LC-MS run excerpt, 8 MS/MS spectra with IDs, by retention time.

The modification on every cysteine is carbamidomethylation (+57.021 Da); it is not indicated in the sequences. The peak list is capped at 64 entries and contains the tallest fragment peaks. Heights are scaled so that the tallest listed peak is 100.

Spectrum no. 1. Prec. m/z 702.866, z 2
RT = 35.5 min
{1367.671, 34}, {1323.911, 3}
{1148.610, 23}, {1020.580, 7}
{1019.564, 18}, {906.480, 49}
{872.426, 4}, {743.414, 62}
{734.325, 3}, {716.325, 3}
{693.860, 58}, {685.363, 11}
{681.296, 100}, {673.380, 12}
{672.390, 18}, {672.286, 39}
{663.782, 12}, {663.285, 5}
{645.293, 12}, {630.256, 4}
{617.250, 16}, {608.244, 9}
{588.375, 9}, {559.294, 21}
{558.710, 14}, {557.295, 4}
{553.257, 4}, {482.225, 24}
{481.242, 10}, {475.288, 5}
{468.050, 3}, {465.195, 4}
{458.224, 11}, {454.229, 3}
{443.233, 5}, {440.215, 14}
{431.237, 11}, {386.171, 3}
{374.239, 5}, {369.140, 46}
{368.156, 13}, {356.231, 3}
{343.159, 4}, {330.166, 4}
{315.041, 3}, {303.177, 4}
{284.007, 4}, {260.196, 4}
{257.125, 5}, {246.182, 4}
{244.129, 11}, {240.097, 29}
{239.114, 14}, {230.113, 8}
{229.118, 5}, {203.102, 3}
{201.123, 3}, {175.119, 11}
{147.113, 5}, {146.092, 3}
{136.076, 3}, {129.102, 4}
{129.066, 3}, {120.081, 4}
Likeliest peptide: QQELYALQQQR [99%]
Peak assignments:
| m/z | ion |
|---|---|
| 136.08 | Y immonium |
| 175.12 | y_1 |
| 239.11 | b_2-H2O |
| 240.10 | b_2-NH3 |
| 257.13 | b_2 |
| 303.18 | y_2 |
| 368.16 | b_3-H2O |
| 369.14 | b_3-NH3 |
| 386.17 | b_3 |
| 431.24 | y_3 |
| 481.24 | b_4-H2O |
| 482.23 | b_4-NH3 |
| 559.29 | y_4 |
| 645.29 | b_5-NH3 |
| 672.39 | y_5 |
| 693.86 | prec-H2O++ |
| 716.33 | b_6-NH3 |
| 743.41 | y_6 |
| 906.48 | y_7 |
| 1019.56 | y_8 |
| 1148.61 | y_9 |

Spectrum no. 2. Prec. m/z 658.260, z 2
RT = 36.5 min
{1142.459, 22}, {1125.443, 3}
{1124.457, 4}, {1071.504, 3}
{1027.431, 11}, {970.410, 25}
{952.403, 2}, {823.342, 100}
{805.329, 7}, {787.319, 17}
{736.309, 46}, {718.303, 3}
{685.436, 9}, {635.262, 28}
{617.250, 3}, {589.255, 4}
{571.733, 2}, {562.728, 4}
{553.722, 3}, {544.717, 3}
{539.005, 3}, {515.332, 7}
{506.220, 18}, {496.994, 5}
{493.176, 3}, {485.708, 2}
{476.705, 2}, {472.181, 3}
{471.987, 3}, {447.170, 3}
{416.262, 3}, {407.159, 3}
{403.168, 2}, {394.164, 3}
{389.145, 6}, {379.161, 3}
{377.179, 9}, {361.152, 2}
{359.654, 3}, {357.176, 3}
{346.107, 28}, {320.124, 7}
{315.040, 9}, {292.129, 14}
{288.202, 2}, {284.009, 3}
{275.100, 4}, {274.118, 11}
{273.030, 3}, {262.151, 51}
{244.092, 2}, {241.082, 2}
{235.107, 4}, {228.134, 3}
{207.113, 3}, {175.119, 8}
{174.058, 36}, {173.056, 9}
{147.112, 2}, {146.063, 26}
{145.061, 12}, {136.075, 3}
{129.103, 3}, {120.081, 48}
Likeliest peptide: (+43.01)-MNGFSTEEDSR [90%]
Peak assignments:
| m/z | ion |
|---|---|
| 120.08 | F immonium |
| 175.12 | y_1 |
| 207.11 | int. FS-CO |
| 235.11 | int. FS |
| 262.15 | y_2 |
| 274.12 | int. GFS-H2O |
| 292.13 | int. GFS |
| 359.65 | y_6-H2O++ |
| 377.18 | y_3 |
| 403.17 | y_7-H2O++ |
| 447.17 | int. STEE |
| 476.71 | y_8-H2O++ |
| 485.71 | y_8++ |
| 506.22 | y_4 |
| 562.73 | y_10-NH3++ |
| 617.25 | y_5-H2O |
| 635.26 | y_5 |
| 718.30 | y_6-H2O |
| 736.31 | y_6 |
| 805.33 | y_7-H2O |
| 823.34 | y_7 |
| 952.40 | y_8-H2O |
| 970.41 | y_8 |
| 1027.43 | y_9 |
| 1124.46 | y_10-NH3 |

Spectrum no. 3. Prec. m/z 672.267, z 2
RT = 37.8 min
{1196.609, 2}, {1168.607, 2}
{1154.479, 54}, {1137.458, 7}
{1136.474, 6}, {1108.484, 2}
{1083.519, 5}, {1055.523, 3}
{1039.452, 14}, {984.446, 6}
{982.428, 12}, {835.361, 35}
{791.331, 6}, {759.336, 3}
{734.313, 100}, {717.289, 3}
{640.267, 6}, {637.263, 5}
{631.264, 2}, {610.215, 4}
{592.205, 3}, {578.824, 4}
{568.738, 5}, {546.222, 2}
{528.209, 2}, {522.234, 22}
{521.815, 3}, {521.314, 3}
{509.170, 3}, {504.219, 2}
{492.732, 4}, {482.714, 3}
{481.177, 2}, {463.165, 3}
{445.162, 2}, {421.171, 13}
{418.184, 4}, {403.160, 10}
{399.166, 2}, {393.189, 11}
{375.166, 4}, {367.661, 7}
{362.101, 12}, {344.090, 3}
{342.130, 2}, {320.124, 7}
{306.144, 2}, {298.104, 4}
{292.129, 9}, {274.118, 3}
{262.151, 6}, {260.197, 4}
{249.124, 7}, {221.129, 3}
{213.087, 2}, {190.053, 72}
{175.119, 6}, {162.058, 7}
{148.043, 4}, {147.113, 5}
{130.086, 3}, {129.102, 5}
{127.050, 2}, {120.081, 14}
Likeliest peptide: (+43.01)-M(+15.99)NGFTPDEMSR [90%]
Peak assignments:
| m/z | ion |
|---|---|
| 120.08 | F immonium |
| 175.12 | y_1 |
| 213.09 | int. PD |
| 221.13 | int. FT-CO |
| 249.12 | int. FT |
| 262.15 | y_2 |
| 306.14 | int. GFT |
| 342.13 | int. PDE |
| 367.66 | y_6++ |
| 393.19 | y_3 |
| 418.18 | y_7++ |
| 482.71 | y_8-H2O++ |
| 504.22 | y_4-H2O |
| 522.23 | y_4 |
| 568.74 | y_10-NH3++ |
| 637.26 | y_5 |
| 717.29 | y_6-NH3 |
| 734.31 | y_6 |
| 835.36 | y_7 |
| 982.43 | y_8 |
| 1039.45 | y_9 |
| 1136.47 | y_10-NH3 |

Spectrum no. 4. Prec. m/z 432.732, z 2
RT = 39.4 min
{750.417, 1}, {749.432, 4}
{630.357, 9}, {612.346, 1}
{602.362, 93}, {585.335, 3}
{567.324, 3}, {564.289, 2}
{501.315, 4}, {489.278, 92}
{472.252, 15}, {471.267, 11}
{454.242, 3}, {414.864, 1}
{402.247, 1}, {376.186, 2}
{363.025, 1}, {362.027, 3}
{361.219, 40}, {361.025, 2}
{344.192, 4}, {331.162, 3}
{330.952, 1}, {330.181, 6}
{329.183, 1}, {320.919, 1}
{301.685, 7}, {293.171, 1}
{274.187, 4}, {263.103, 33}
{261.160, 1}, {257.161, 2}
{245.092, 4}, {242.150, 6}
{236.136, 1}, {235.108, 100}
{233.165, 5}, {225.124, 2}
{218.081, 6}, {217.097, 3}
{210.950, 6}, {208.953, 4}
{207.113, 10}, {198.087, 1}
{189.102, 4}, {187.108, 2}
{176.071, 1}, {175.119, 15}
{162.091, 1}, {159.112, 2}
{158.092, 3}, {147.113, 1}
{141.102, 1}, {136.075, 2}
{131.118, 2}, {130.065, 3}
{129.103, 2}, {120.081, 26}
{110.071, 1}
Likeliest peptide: N(+0.98)FIQSVR [99%]
Peak assignments:
| m/z | ion |
|---|---|
| 120.08 | F immonium |
| 158.09 | y_1-NH3 |
| 159.11 | int. SV-CO |
| 175.12 | y_1 |
| 187.11 | int. SV |
| 233.17 | int. FI-CO |
| 235.11 | a_2 |
| 236.14 | y_4-H2O++ |
| 242.15 | int. IQ |
| 245.09 | b_2-H2O |
| 257.16 | y_2-NH3 |
| 261.16 | int. FI |
| 263.10 | b_2 |
| 274.19 | y_2 |
| 293.17 | y_5-NH3++ |
| 301.69 | y_5++ |
| 329.18 | int. IQS |
| 344.19 | y_3-NH3 |
| 361.22 | y_3 |
| 376.19 | b_3 |
| 471.27 | y_4-H2O |
| 472.25 | y_4-NH3 |
| 489.28 | y_4 |
| 585.34 | y_5-NH3 |
| 602.36 | y_5 |
| 749.43 | y_6 |

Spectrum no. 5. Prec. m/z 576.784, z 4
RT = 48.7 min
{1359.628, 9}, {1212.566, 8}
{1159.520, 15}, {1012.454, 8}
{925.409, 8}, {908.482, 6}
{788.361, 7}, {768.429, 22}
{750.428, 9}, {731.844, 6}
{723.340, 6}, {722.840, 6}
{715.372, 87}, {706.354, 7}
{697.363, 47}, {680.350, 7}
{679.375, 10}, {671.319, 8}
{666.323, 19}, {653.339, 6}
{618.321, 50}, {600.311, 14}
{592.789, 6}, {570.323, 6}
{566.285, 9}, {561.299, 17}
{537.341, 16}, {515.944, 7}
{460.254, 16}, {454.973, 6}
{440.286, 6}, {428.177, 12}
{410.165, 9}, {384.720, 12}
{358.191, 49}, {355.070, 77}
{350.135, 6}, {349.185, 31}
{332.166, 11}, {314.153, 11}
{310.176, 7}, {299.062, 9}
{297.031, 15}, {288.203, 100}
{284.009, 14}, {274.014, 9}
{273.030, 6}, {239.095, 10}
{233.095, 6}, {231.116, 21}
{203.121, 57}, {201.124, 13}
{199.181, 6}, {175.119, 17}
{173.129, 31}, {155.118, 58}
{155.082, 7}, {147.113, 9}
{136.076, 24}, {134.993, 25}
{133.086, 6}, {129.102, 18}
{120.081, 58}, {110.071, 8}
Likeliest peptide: VMTVSFHKYGEYFPGTGDLR [90%]
Peak assignments:
| m/z | ion |
|---|---|
| 110.07 | H immonium |
| 120.08 | F immonium |
| 136.08 | Y immonium |
| 155.08 | int. PG |
| 173.13 | int. TV-CO |
| 175.12 | y_1 |
| 201.12 | int. TV |
| 203.12 | a_2 |
| 231.12 | b_2 |
| 233.10 | int. MT |
| 288.20 | y_2 |
| 314.15 | b_3-H2O |
| 332.17 | b_3 |
| 349.19 | y_7-H2O++ |
| 350.14 | int. YGE |
| 358.19 | y_7++ |
| 428.18 | int. PGTGD |
| 460.25 | y_4 |
| 561.30 | y_5 |
| 600.31 | y_6-H2O |
| 618.32 | y_6 |
| 697.36 | y_7-H2O |
| 715.37 | y_7 |

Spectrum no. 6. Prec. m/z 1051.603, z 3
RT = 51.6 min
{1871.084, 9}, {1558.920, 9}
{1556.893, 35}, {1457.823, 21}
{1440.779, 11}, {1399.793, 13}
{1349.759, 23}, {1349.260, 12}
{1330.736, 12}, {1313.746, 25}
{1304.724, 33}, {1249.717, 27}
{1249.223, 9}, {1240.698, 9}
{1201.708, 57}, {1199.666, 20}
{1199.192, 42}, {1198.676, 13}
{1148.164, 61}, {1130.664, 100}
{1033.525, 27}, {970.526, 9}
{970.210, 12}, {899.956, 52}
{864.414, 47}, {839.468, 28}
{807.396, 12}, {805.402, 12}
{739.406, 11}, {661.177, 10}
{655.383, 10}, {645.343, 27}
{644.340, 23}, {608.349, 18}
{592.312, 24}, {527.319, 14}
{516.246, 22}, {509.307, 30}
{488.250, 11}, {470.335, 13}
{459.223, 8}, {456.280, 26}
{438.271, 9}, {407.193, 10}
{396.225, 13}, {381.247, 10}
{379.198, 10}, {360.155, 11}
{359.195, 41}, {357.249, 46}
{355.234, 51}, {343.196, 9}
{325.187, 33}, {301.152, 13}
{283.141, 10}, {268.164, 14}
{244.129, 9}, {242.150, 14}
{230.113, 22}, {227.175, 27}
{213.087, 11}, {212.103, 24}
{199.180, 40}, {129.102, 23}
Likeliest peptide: IIQTAQTTPVQTVTIVQQAPLGQHQLPIK isolated at M+1 [90%]
Peak assignments:
| m/z | ion |
|---|---|
| 129.10 | y_1-H2O |
| 199.18 | a_2 |
| 212.10 | int. QT-H2O |
| 227.18 | b_2 |
| 230.11 | int. QT |
| 242.15 | int. IQ |
| 268.16 | int. PLG |
| 283.14 | int. QTA-H2O |
| 301.15 | int. QTA |
| 325.19 | int. PVQ |
| 343.20 | int. IQT |
| 355.23 | b_3 |
| 357.25 | y_3 |
| 396.23 | int. PLGQ |
| 438.27 | b_4-H2O |
| 456.28 | b_4 |
| 470.34 | y_4 |
| 509.31 | b_5-H2O |
| 527.32 | b_5 |
| 655.38 | b_6 |
| 739.41 | b_7-NH3 |
| 839.47 | b_8-H2O |
| 1130.66 | y_10 |
| 1148.16 | y_21++ |
| 1198.68 | y_22++ |
| 1201.71 | y_11 |
| 1240.70 | y_23-NH3++ |
| 1249.22 | y_23++ |
| 1249.72 | y_23++ isotope |
| 1304.72 | y_24-NH3++ |
| 1440.78 | y_13-NH3 |
| 1457.82 | y_13 |
| 1556.89 | y_14 |

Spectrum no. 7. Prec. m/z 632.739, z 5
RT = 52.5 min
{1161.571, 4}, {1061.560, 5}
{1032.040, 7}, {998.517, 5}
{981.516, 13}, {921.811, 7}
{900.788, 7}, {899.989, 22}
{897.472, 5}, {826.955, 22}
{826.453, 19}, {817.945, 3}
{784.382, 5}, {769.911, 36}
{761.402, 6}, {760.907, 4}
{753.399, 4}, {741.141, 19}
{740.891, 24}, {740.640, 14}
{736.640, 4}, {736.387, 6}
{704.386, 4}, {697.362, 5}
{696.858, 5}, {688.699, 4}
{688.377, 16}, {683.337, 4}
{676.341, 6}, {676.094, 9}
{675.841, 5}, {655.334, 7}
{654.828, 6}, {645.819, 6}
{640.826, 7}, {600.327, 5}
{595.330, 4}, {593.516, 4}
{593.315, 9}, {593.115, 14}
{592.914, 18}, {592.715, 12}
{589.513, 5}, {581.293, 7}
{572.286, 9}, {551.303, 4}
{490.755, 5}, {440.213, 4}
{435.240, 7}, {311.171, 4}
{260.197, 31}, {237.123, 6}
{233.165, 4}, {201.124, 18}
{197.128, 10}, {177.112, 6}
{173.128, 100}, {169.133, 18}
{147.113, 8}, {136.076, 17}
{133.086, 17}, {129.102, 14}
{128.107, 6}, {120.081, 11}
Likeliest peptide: SIPVNEKDTLTYFIYSVKNDKNKSDLK [99%]
Peak assignments:
| m/z | ion |
|---|---|
| 120.08 | F immonium |
| 129.10 | y_1-H2O |
| 136.08 | Y immonium |
| 147.11 | y_1 |
| 169.13 | int. PV-CO |
| 173.13 | a_2 |
| 197.13 | int. PV |
| 201.12 | b_2 |
| 260.20 | y_2 |
| 311.17 | int. PVN |
| 440.21 | int. PVNE |
| 551.30 | y_14+++ |
| 592.72 | y_25^5 |
| 592.91 | y_25^5 isotope |
| 593.12 | y_25^5 2nd isotope |
| 593.32 | y_25^5 3rd isotope |
| 595.33 | y_10++ |
| 600.33 | y_15+++ |
| 683.34 | int. PVNEKD |
| 688.38 | y_12++ |
| 704.39 | y_6 |
| 760.91 | y_13-H2O++ |
| 761.40 | y_13-NH3++ |
| 769.91 | y_13++ |
| 817.95 | y_14-NH3++ |
| 826.45 | y_14++ |
| 826.96 | y_14++ isotope |
| 899.99 | y_15++ |
| 921.81 | y_23+++ |
| 981.52 | y_16++ |
| 1032.04 | y_17++ |
| 1061.56 | y_9 |

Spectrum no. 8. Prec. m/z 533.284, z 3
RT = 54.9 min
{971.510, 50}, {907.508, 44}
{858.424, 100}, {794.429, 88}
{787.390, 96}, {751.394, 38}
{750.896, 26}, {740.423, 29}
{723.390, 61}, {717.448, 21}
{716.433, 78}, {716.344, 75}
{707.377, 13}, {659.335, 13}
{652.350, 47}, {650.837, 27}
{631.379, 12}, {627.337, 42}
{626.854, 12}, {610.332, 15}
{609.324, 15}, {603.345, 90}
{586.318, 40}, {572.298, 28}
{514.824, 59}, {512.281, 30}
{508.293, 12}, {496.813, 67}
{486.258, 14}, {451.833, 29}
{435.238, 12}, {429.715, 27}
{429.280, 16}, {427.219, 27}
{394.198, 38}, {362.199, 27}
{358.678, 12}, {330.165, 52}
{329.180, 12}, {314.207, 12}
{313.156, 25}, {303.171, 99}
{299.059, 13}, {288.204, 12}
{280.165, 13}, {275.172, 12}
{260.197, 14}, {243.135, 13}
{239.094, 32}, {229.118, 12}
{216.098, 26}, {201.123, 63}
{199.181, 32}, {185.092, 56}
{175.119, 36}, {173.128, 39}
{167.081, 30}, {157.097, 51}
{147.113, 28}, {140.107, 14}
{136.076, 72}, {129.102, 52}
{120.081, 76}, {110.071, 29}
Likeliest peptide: PSLESLLAAGSHM(+15.99)LR [99%]
Peak assignments:
| m/z | ion |
|---|---|
| 110.07 | H immonium |
| 157.10 | a_2 |
| 167.08 | b_2-H2O |
| 173.13 | int. SL-CO |
| 175.12 | y_1 |
| 185.09 | b_2 |
| 201.12 | int. SL |
| 216.10 | int. AGS |
| 243.14 | int. LE |
| 280.17 | b_3-H2O |
| 288.20 | y_2 |
| 314.21 | int. SLL |
| 330.17 | y_5++ |
| 358.68 | y_6++ |
| 362.20 | y_7-CH4SO++ |
| 394.20 | y_7++ |
| 427.22 | b_4 |
| 429.72 | y_8++ |
| 435.24 | y_3 |
| 486.26 | y_9++ |
| 572.30 | y_4 |
| 586.32 | y_11++ |
| 609.32 | b_6-H2O |
| 627.34 | b_6 |
| 650.84 | y_12++ |
| 652.35 | y_6-CH4SO |
| 659.34 | y_5 |
| 707.38 | y_13++ |
| 716.34 | y_6 |
| 723.39 | y_7-CH4SO |
| 740.42 | b_7 |
| 750.90 | y_14++ |
| 751.39 | y_14++ isotope |
| 787.39 | y_7 |
| 794.43 | y_8-CH4SO |
| 858.42 | y_8 |
| 907.51 | y_9-CH4SO |
| 971.51 | y_9 |

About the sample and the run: Derived from Homo sapiens. Digestion was done with trypsin. The fragments were produced by HCD.